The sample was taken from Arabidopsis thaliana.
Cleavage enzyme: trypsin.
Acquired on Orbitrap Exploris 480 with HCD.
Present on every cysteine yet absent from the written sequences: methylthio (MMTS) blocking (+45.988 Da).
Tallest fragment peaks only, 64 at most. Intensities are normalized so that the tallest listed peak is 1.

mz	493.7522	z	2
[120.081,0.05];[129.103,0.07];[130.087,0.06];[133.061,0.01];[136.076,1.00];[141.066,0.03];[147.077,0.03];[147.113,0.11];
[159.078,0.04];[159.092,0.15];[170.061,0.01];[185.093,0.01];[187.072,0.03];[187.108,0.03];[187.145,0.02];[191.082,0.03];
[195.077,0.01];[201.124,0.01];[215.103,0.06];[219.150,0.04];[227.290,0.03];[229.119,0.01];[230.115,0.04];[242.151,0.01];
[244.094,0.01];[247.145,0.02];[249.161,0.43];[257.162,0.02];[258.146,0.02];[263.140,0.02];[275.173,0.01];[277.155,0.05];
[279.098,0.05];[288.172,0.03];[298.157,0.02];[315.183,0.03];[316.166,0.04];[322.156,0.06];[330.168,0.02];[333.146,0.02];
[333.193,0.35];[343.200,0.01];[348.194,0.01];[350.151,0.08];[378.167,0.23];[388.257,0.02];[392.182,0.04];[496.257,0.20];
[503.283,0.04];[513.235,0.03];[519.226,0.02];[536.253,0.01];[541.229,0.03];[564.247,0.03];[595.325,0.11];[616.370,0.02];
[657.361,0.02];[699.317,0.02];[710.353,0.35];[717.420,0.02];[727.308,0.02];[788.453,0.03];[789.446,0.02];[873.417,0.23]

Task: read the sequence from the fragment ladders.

Precursor m/z 493.7522, charge 2+, neutral mass 985.490 Da.

y series, read from the C-terminus, beginning at water plus a proton (19.018):
y1 147.113: +128.095 = K
y2 333.193: +186.080 = W
y3 496.257: +163.064 = Y
y4 595.325: +99.068 = V
y5 710.353: +115.028 = D
y6 873.417: +163.064 = Y
From the last y ion to the intact peptide (MH+): 113.08 = L/I

Beginning at a proton (1.007), read the b ions from the N-terminus:
b2 277.155: +276.148 = a gap, perhaps L/I + Y
b3 392.182: +115.027 = D

The matching peptide is LYDVYWK; 985.491 Da is its calculated mass. The mass differences alone cannot distinguish L from I.

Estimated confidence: 0.99
What each peak is: y1 (147.113), y2 (333.193), y3 (496.257), y4 (595.325), y5 (710.353), y6 (873.417), b2 (277.155), b3 (392.182), y1-H2O (129.103), y1-NH3 (130.087), y2-H2O (315.183), y2-NH3 (316.166), a2 (249.161), internal DV-CO (187.108), internal DV (215.103), internal VY (263.140), internal YD (279.098), internal YW-CO (322.156), internal YW (350.151), internal YDV (378.167), internal YDVY (541.229), internal DVYW (564.247), imm Y (136.076), imm W (159.092)